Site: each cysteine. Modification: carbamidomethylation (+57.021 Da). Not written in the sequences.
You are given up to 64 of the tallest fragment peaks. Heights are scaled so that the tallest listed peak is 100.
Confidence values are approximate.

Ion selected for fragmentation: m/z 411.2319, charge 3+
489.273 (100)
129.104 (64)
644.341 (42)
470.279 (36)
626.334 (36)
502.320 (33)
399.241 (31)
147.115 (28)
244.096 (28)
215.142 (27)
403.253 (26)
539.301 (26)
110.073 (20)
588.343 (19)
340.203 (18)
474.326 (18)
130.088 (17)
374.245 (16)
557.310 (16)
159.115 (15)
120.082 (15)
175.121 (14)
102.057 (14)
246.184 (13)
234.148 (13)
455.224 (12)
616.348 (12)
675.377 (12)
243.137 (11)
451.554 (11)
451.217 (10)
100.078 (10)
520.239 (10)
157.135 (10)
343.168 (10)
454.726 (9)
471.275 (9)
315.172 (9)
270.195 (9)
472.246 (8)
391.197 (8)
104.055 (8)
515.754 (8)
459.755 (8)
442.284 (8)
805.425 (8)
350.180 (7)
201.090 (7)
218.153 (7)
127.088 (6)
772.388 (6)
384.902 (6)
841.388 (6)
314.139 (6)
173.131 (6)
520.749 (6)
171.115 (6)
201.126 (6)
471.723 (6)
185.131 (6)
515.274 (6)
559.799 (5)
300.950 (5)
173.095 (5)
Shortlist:
  RLEASSVN[+0.9840]GAVK: 0.98
Chemical formula: C51H90N16O19; Monoisotopic mass: 1230.6568 Da; Matched intensity: 62%; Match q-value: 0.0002; Species: Carnobacterium maltaromaticum; Observed mass: 1230.674 Da; Order not shown by the fragments: R1-L2
Annotation: immonium E = 102.057, b2-17^2 = 127.088, y1-18 = 129.104, y1-17 = 130.088, y1 = 147.115, y3^2 = 159.115, internal-AV = 171.115, internal-EA-28 = 173.095, internal-EA = 201.090, internal-LE-28 = 215.142, internal-LE = 243.137, internal-N[+0.9840]GA = 244.096, y2 = 246.184, b2 = 270.195, internal-VN[+0.9840]GA = 343.168, y4 = 374.245, b3 = 399.241, a4 = 442.284, b4 = 470.279, y5-17 = 472.246, y5 = 489.273, b5-18 = 539.301, b5 = 557.310, y6 = 588.343, prec^2 = 616.348, b6-18 = 626.334, b6 = 644.341, y7 = 675.377

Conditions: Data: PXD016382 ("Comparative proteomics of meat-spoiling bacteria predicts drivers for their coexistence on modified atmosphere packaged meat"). Experimental condition: material: bacterial cells; medium: meat simulation medium; time: exponential growth phase. Digestion protease: trypsin. How were the spectra acquired? On Q Exactive HF-X, using HCD.